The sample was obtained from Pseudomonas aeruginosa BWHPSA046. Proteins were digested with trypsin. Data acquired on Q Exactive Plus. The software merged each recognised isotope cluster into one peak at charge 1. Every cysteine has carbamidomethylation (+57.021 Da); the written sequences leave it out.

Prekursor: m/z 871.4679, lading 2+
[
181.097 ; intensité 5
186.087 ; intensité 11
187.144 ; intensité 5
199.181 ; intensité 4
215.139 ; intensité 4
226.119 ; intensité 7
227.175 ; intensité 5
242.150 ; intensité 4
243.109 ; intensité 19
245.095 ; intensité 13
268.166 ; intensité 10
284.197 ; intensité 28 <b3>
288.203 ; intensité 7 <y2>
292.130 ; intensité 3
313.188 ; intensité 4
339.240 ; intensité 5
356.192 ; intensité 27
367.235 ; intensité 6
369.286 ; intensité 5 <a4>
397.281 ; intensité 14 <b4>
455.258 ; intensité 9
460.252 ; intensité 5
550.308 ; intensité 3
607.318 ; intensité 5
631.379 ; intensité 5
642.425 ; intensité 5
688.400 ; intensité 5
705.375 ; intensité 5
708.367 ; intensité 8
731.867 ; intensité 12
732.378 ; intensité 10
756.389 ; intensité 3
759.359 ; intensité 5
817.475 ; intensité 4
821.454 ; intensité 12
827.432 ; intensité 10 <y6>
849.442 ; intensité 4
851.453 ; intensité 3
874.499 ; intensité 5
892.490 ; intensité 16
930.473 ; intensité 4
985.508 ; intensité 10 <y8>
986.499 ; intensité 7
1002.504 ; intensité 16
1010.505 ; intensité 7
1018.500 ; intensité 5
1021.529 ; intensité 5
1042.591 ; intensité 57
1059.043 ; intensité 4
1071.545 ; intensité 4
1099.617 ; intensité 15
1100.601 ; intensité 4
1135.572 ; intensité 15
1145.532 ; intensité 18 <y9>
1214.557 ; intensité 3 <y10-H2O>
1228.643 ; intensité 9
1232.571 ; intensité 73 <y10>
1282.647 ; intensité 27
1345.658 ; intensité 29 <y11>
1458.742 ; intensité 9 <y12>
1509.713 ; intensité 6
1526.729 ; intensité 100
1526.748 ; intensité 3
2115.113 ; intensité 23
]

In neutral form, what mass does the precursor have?
The value is 1740.921 Da, the product of (m/z − 1.00728) and 2.

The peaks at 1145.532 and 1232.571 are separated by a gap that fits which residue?
The step is 87.039; serine (S) has residue mass 87.032 and matches it.

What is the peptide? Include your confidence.
GLILLSCGTYYNVIR
Match confidence: confident, 99%

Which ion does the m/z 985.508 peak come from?
At m/z 985.508 the ion is y8, which denotes the last 8 residues (GTYYNVIR), charge 1+.

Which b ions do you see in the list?
b3 and b4.

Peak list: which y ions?
y2, y6, y8, y9, y10, y11 and y12.

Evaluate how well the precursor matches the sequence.
That is an error of -1.2 ppm, since the calculated m/z is 871.4689.